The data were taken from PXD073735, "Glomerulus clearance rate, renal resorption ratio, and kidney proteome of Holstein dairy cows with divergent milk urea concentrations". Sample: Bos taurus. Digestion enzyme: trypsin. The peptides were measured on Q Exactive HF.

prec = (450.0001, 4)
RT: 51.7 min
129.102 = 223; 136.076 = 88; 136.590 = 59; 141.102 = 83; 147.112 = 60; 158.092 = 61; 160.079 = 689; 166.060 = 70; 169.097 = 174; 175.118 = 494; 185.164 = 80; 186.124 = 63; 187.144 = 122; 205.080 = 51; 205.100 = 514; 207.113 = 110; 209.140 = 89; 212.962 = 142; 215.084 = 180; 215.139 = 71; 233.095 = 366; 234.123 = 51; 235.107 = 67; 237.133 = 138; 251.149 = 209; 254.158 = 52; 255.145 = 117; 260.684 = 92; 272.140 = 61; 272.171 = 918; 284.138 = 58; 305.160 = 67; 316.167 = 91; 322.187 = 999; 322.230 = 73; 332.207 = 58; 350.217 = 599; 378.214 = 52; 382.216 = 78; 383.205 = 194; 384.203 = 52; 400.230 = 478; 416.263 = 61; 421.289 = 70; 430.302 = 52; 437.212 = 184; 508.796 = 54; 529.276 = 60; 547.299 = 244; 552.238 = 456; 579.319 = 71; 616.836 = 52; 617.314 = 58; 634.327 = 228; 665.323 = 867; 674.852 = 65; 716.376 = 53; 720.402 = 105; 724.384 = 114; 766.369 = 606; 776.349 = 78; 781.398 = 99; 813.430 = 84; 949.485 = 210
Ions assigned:
- 136.590: y2^2
- 158.092: y1-NH3
- 175.118: y1
- 185.164: a2
- 254.158: y2-H2O
- 255.145: y2-NH3
- 272.171: y2
- 316.167: int. PAF
- 332.207: b3-H2O
- 350.217: b3
- 382.216: y3-H2O
- 383.205: y3-NH3
- 400.230: y3
- 508.796: b10^2
- 547.299: y4
- 616.836: b12-H2O^2
- 634.327: y5
- 674.852: y12^2
- 720.402: b7
- 724.384: y13^2
- 781.398: y6
- 949.485: y8
Best candidate: VLHVVGDKPAFSFQPR, probability 99%
Mods: none
Calculated monoisotopic mass: 1795.9733 Da
Share of listed intensity explained: 37%
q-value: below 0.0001
Taxon: Bos taurus
Precursor neutral mass: 1795.971 Da
Order not fixed by the main ion series: V1-H3, V5-D7, P9-A10